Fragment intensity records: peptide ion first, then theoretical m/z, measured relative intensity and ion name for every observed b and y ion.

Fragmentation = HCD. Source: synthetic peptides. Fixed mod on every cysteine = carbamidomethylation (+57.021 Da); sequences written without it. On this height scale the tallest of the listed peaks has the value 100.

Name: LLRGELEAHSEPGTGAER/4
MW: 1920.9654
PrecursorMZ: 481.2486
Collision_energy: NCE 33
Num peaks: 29
175.119 32 y1
188.103 5 y3^2+
216.614 3 y4^2+
227.175 2 b2
267.138 6 y5^2+
285.174 3 b5^2+
304.162 36 y2
341.716 1 b6^2+
344.175 3 y7^2+
375.199 42 y3
383.277 3 b3
406.237 2 b7^2+
412.551 4 b11^3+
432.220 100 y4
510.285 30 b9^2+
533.268 21 y5
553.801 35 b10^2+
569.341 32 b5
590.289 9 y6
618.323 84 b11^2+
666.849 9 b12^2+
682.425 15 b6
687.342 9 y7
695.360 23 b13^2+
811.467 39 b7
882.504 43 b8
1019.563 6 b9
1106.595 1 b10
1235.638 3 b11

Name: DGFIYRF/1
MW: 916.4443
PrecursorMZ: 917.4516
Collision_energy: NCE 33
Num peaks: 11
166.086 2 y1
173.056 1 b2
320.124 69 b3
322.187 7 y2
433.208 16 b4
485.251 6 y3
596.271 2 b5
598.335 3 y4
745.403 2 y5
752.373 13 b6
802.425 100 y6

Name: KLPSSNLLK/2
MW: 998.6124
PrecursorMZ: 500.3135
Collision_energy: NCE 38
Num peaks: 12
147.113 12 y1
242.186 14 b2
260.197 10 y2
373.281 6 y3
379.724 20 y7^2+
487.324 4 y4
574.356 14 y5
627.346 4 b6
661.388 29 y6
740.430 10 b7
758.441 100 y7
871.525 8 y8

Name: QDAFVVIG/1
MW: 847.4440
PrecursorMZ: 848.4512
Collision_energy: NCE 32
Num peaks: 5
244.093 44 b2
315.130 100 b3
462.198 79 b4
561.267 47 b5
660.335 16 b6

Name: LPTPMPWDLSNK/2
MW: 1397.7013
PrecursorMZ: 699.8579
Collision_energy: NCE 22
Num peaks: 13
147.113 20 y1
211.144 27 b2
312.192 67 b3
461.272 25 y4
540.285 13 b5
544.266 30 y9^2+
594.790 46 y10^2+
643.316 71 y11^2+
859.431 34 y7
938.444 23 b8
1087.524 100 y9
1188.572 35 y10
1252.603 10 b11

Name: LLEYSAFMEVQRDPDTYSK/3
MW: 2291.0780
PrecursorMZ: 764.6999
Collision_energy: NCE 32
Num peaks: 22
147.113 21 y1
199.108 3 y3^2+
227.175 100 b2
234.145 46 y2
356.218 26 b3
397.208 27 y3
498.256 37 y4
604.799 6 y10^2+
613.283 3 y5
669.320 5 y11^2+
710.336 81 y6
808.375 38 y13^2+
843.893 24 y14^2+
887.409 54 y15^2+
968.941 50 y16^2+
981.464 5 y8
1033.462 69 y17^2+
1090.004 13 y18^2+
1109.522 12 y9
1208.591 15 y10
1337.633 15 y11
1468.674 13 y12

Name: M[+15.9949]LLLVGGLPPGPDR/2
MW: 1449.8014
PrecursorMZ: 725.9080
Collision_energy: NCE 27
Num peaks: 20
175.119 5 y1
261.127 35 b2
374.211 74 b3
387.199 2 y3
444.220 2 y4
487.295 31 b4
541.273 7 y5
586.363 16 b5
595.848 2 y12^2+
638.326 95 y6
643.385 3 b6
700.406 10 b7
751.410 5 y7
808.431 17 y8
813.490 14 b8
865.453 100 y9
910.543 1 b9
964.521 57 y10
1077.605 40 y11
1190.689 15 y12

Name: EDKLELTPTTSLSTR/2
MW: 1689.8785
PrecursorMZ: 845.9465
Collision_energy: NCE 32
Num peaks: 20
175.119 7 y1
245.077 1 b2
276.167 1 y2
363.199 3 y3
373.172 9 b3
476.283 2 y4
482.259 1 y9^2+
486.256 23 b4
563.315 4 y5
615.298 13 b5
664.362 4 y6
723.912 5 y13^2+
728.383 5 b6
765.410 4 y7
829.430 4 b7
862.463 100 y8
963.511 48 y9
1076.595 40 y10
1205.637 44 y11
1318.721 19 y12

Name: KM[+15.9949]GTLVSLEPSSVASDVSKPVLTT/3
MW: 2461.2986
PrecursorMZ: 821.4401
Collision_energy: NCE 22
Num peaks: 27
120.066 31 y1
221.113 81 y2
334.197 12 y3
488.263 12 b9^2+
530.318 44 y5
547.291 6 b5
623.821 19 b12^2+
646.359 31 b6
658.413 31 y6
673.355 38 b13^2+
708.874 44 b14^2+
744.401 38 y15^2+
745.445 62 y7
752.390 25 b15^2+
809.903 31 b16^2+
844.514 19 y8
846.475 19 b8
859.438 31 b17^2+
902.953 25 b18^2+
959.541 25 y9
967.001 19 b19^2+
975.518 100 b9
1046.573 62 y10
1065.062 56 b21^2+
1065.581 56 y21^2+
1117.610 50 y11
1121.604 94 b22^2+